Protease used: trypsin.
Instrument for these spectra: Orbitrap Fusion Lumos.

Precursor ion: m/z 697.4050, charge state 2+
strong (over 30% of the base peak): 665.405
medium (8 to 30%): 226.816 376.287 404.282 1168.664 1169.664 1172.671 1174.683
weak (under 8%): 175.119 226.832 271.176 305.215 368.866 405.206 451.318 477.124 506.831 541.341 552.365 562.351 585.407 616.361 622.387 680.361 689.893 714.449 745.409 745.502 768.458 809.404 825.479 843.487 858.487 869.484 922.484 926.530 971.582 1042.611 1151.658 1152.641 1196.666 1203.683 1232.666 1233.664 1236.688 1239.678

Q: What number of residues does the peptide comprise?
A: The peptide is 9 residues long.

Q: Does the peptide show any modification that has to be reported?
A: Yes, namely a TMTpro tag on the N-terminus and oxidation on M2.

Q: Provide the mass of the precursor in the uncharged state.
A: With 1.00728 as the proton mass, (m/z − 1.00728) × 2 = 1392.795 Da.

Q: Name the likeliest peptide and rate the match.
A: {"[TMTpro]-VM[Oxidation]EEILALR": 0.99}

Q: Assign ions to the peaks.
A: [(175.119, "y1"), (271.176, "y2-NH3"), (305.215, "intact tag"), (376.287, "a1"), (404.282, "b1"), (585.407, "y5"), (616.361, "b3-CH4SO"), (665.405, "precursor-CH4SO++"), (680.361, "b3"), (714.449, "y6"), (809.404, "b4"), (825.479, "y7-H2O"), (843.487, "y7"), (858.487, "b5-CH4SO"), (922.484, "b5"), (926.530, "y8-CH4SO"), (1042.611, "b7-CH4SO")]

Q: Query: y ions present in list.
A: y1, y5, y6 and y7.

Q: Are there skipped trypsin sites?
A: Count: 0.

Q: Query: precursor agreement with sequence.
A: We calculate m/z 697.4058, so the error is -1.2 ppm.

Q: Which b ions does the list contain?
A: b1, b3, b4 and b5.